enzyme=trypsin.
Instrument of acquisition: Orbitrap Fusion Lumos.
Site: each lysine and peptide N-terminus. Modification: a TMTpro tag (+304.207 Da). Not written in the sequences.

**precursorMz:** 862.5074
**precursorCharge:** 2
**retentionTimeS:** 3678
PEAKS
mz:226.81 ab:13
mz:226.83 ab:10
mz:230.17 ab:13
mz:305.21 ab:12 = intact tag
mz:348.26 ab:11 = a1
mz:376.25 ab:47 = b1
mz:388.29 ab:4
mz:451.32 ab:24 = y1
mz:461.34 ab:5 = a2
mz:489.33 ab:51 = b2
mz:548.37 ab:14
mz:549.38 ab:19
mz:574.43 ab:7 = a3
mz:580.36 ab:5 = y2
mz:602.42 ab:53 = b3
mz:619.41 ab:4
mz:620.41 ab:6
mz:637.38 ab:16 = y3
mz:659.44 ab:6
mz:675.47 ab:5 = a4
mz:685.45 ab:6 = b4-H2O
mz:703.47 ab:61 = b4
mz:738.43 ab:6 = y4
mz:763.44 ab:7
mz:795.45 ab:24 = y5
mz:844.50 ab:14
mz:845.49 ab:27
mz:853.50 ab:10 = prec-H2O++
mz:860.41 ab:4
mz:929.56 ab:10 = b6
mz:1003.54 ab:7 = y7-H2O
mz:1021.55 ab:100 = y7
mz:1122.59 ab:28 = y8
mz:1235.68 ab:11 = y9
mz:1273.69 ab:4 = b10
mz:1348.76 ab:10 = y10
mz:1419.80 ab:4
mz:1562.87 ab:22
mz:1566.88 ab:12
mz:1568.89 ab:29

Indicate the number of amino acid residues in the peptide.
Peptide length = 11 residues.

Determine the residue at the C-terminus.
Residue: lysine (K).

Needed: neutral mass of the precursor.
That works out to 1723.000 Da: (m/z − 1.00728) × 2.

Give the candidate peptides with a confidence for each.
#1 ALLTPEGTGEK: 99%